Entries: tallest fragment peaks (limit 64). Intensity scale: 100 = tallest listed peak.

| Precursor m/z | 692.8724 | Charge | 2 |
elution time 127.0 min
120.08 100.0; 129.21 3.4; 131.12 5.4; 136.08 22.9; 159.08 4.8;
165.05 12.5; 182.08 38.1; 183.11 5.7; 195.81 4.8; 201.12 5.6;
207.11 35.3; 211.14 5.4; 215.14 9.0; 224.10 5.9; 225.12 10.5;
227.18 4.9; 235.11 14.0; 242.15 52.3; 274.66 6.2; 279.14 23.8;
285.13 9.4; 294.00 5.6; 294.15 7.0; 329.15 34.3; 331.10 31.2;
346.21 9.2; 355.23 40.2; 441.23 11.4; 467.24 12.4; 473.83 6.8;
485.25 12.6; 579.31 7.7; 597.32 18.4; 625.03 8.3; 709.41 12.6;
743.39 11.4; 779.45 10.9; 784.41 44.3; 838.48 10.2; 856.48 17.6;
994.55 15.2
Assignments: {"y1": 182.08, "y2": 329.15, "b2": 242.15, "b3": 355.23, "b8": 856.48, "b2-NH3": 225.12, "GT internal": 159.08, "LS-H2O internal": 183.11, "LS internal": 201.12, "SF-CO internal": 207.11, "LL internal": 227.18, "SF internal": 235.11, "imm. F": 120.08, "imm. Y": 136.08}
Candidate peptides:
#1 IQLLGTTELSFY (confidence 0.90)
PTMs: none; Cleavages seen: 5 of 11; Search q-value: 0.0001; Taxon: Staphylococcus aureus

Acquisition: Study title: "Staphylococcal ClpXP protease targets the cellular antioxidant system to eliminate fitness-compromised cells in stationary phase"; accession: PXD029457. Derived from Staphylococcus aureus. The enzyme used for digestion was trypsin. MS used: Orbitrap Fusion Lumos.